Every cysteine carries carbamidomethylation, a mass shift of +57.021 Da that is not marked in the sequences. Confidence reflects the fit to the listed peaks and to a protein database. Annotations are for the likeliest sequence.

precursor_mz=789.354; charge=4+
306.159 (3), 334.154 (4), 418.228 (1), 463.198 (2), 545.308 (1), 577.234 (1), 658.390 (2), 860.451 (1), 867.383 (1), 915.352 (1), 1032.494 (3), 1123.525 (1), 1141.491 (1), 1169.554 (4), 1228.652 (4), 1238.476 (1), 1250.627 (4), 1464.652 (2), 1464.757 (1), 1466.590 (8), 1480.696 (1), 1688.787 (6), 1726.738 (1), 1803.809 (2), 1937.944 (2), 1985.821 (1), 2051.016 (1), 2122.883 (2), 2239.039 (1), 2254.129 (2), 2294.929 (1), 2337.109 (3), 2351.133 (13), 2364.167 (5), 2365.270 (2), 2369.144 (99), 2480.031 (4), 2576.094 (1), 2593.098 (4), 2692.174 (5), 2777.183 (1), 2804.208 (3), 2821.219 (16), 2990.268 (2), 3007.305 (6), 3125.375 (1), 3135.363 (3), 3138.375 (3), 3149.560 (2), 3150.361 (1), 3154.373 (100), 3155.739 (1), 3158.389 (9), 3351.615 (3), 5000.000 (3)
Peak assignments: [(306.159, "a2+"), (334.154, "b2+"), (463.198, "b3+"), (545.308, "y4+"), (658.390, "y5+"), (860.451, "y7+"), (915.352, "b7+"), (1032.494, "y9+"), (1169.554, "y10+"), (1238.476, "b10+"), (1466.590, "b12+"), (1688.787, "y15+"), (1803.809, "y16+"), (1985.821, "b17+"), (2122.883, "b18+"), (2294.929, "b20+"), (2480.031, "y22+"), (2576.094, "y23-NH3+"), (2593.098, "y23+"), (2692.174, "y24+"), (2804.208, "y25-NH3+"), (2821.219, "y25+"), (2990.268, "y26-NH3+"), (3007.305, "y26+"), (3154.373, "precursor+")]
Peptide: FWEVISDEHGIDPTGTYHGDSDLQLER with a potassium ion in place of a proton (+37.956 Da); the site is not settled (0.90)

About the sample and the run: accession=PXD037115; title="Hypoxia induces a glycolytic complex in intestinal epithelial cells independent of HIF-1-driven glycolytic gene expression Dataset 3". Material from Homo sapiens was analysed. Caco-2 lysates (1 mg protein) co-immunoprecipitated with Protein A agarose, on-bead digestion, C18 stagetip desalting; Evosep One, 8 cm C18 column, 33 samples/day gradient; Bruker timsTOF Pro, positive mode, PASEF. The sample: strain: Caco-2; material: cells. Proteolysis: trypsin. Charge deconvolution was applied to those fragments whose charge was readable.